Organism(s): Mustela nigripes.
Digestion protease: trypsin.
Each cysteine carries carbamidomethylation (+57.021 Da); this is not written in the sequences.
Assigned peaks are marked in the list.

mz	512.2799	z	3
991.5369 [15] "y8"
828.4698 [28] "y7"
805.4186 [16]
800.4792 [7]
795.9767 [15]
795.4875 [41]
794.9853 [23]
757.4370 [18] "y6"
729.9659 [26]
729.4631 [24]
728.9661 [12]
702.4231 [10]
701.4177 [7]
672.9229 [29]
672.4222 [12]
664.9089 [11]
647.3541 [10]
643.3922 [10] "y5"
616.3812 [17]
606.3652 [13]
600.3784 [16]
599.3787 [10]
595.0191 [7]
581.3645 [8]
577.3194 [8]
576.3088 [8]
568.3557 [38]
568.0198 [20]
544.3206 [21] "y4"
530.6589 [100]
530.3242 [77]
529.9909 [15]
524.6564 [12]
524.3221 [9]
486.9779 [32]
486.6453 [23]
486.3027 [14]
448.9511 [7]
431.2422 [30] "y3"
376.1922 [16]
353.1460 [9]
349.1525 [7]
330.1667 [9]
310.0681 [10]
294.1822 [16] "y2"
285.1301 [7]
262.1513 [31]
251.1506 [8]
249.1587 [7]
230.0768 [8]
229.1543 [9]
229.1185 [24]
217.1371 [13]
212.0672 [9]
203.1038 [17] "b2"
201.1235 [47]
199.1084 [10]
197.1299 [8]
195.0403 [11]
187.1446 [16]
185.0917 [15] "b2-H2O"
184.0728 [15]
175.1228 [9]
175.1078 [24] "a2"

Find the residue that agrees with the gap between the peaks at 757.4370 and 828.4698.
The residue mass of alanine (A) is 71.0371, which matches the gap of 71.0328.

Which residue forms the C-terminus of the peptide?
K = lysine.

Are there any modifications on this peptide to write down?
Negative.

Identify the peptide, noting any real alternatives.
- TTLDLYANVIHFK | secure, 99%